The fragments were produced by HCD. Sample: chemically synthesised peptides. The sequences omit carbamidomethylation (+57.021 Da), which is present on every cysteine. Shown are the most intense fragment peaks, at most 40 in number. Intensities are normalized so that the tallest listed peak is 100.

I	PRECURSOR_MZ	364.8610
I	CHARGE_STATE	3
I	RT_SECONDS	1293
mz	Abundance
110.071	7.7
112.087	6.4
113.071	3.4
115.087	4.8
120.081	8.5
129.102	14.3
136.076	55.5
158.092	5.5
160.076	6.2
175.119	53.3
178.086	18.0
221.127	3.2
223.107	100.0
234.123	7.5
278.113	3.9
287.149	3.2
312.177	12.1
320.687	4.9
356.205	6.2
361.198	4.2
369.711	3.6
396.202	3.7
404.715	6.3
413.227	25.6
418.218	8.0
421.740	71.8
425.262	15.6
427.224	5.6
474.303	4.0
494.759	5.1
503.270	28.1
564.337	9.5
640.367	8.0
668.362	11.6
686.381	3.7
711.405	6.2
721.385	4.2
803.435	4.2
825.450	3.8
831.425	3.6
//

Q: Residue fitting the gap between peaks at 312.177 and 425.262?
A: The gap comes to 113.085. The residue that fits is leucine or isoleucine (L/I), residue mass 113.084.

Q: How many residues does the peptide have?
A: Number of residues: 8.

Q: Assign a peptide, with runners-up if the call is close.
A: SYNFRLHR
Chance of being right: 0.99

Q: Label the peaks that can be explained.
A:
110.07,immonium H
112.09,immonium R-17
120.08,immonium F
136.08,immonium Y
158.09,y1-17
175.12,y1
223.11,a2
278.11,internal YN
312.18,y2
356.21,y5-17(2+)
413.23,y6-17(2+)
418.22,internal NFR
421.74,y6(2+)
425.26,y3
494.76,y7-17(2+)
503.27,y7(2+)
564.34,y4-17
711.41,y5-17
825.45,y6-17

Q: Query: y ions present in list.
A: y1, y2, y3, y6 and y7.